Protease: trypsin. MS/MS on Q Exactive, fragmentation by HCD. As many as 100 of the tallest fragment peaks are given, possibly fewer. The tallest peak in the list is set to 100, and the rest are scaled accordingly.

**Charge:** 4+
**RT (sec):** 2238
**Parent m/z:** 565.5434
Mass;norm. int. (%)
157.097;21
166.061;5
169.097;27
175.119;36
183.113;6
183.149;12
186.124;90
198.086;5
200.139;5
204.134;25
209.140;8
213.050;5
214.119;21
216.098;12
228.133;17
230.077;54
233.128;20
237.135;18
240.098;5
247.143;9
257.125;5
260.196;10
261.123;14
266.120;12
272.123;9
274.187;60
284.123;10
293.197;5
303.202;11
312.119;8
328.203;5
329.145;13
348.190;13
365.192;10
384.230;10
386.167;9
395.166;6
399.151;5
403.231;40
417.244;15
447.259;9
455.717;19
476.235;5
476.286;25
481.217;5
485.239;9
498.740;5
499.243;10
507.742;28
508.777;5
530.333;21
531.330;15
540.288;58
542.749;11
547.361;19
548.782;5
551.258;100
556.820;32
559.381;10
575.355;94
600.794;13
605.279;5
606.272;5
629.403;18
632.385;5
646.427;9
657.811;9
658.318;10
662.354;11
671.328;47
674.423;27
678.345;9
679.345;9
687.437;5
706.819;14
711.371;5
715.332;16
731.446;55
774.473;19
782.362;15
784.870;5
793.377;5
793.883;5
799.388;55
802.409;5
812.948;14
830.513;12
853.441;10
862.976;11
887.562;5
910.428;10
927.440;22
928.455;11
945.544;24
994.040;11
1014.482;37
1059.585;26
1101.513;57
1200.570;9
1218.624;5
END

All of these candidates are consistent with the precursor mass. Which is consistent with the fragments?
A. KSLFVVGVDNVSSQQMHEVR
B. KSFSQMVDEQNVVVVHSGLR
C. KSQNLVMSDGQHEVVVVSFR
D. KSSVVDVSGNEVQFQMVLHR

Pick A, KSLFVVGVDNVSSQQMHEVR. Match counts for b and y ions: 23 for A, 3 for B, 1 for C and 1 for D.

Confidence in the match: 99%
Identified fragments: VG internal 157.097; y1 175.119; NV-CO internal 186.124; SQ-H2O internal 198.086; NV internal 214.119; SQ internal 216.098; DN internal 230.077; FV internal 247.143; QQ internal 257.125; GVD internal 272.123; y2 274.187; VDN internal 329.145; SLF internal 348.190; GVDN internal 386.167; y3 403.231; SLFV internal 447.259; y7-NH3²⁺ 455.717; b4 476.286; y8-H2O²⁺ 498.740; y8²⁺ 507.742; y4 540.288; y9-NH3²⁺ 542.749; a5 547.361; y9²⁺ 551.258; b5 575.355; y10²⁺ 600.794; a6 646.427; y11²⁺ 657.811; y11²⁺+i 658.318; y5 671.328; b6 674.423; y12-NH3²⁺ 706.819; y12²⁺ 715.332; b7 731.446; y6-NH3 782.362; y14²⁺ 793.377; y14²⁺+i 793.883; y6 799.388; b8 830.513; y7-NH3 910.428; y7 927.440; b9 945.544; y8 1014.482; b10 1059.585; y9 1101.513; y10 1200.570